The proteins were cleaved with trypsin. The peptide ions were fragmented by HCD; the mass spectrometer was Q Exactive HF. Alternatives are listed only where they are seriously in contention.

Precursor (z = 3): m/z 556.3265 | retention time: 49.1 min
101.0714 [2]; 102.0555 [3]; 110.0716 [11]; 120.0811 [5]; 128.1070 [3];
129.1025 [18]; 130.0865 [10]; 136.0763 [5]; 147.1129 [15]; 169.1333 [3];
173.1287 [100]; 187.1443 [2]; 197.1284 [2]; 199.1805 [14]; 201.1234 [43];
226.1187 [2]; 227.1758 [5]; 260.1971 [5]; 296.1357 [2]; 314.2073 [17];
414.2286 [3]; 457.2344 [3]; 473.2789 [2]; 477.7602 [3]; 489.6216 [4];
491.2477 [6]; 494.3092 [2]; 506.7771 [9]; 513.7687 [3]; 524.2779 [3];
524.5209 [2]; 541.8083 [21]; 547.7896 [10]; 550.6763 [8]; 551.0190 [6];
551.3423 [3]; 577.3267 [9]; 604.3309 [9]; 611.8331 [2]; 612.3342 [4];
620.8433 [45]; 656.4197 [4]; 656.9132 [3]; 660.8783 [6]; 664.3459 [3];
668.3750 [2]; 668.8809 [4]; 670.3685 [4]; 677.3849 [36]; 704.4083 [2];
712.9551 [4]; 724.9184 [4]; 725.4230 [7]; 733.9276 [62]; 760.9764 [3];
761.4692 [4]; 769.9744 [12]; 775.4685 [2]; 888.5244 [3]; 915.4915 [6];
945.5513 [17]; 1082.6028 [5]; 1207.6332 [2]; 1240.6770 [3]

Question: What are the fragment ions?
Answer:
  110.0716 imm H
  129.1025 y1-18
  130.0865 y1-17
  147.1129 y1
  173.1287 a2
  187.1443 y3^2
  199.1805 internal-IL-28
  201.1234 b2
  227.1758 internal-IL
  260.1971 y2
  296.1357 internal-SAH
  314.2073 b3
  473.2789 y9^2
  489.6216 y14^3
  541.8083 y10^2
  577.3267 y11^2
  611.8331 y12-18^2
  612.3342 b12^2
  620.8433 y12^2
  668.3750 y13-18^2
  677.3849 y13^2
  704.4083 b7-18
  724.9184 y14-18^2
  725.4230 y14-18^2 iso1
  733.9276 y14^2
  888.5244 y8
  945.5513 y9
  1082.6028 y10
  1240.6770 y12

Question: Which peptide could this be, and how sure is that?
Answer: SILISAHGNSSRALLK - confident, 99%